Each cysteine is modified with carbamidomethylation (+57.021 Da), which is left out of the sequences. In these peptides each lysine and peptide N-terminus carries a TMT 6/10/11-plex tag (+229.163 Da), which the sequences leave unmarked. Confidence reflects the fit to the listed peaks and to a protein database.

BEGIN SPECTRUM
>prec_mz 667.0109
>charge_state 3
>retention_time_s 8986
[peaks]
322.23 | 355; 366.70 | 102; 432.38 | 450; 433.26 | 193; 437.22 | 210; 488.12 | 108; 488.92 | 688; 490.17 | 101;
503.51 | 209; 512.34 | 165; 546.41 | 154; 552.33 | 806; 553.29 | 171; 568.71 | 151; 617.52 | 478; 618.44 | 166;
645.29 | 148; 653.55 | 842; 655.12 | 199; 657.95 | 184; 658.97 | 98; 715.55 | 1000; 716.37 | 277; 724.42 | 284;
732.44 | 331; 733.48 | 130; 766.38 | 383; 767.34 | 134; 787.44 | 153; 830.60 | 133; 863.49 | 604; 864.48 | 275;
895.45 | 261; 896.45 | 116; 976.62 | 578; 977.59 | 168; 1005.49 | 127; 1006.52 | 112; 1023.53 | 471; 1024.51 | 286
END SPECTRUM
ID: FIQNMIQETLDDFR
How sure: 99%
Mods: only the fixed ones
Calculated mass: 1998.0084 Da
Precursor mass error: +1.3 ppm
Share of listed intensity explained: 74%
Bonds covered: 8 of 13
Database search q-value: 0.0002
Protein: Protein NEDD1 (NEDD1, Q8NHV4)
Protein positions: 591-604
Protein's organism: Homo sapiens
Precursor neutral mass: 1998.011 Da
Residues whose order the peaks leave open: F1-N4, T9-L10, F13-R14
Interpreted peaks:
322.23 → y2
432.38 → b5(2+)
437.22 → y3
488.92 → b6(2+)
512.34 → y8(2+)
552.33 → y4
553.29 → y4 isotope
568.71 → y9(2+)
617.52 → b8(2+)
715.55 → b10-18(2+)
724.42 → b10(2+)
732.44 → b4
733.48 → b4 isotope
766.38 → y6
767.34 → y6 isotope
830.60 → b12-18(2+)
863.49 → b5
864.48 → b5 isotope
895.45 → y7
896.45 → y7 isotope
976.62 → b6
977.59 → b6 isotope
1005.49 → y8-18
1023.53 → y8
1024.51 → y8 isotope

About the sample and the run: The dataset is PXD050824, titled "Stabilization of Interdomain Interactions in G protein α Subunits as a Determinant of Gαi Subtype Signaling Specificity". The sample was prepared from Homo sapiens. Digestion: trypsin. Spectra from Orbitrap Fusion, fragmentation method CID. Low-resolution MS/MS; allow 0.5 m/z on fragment masses.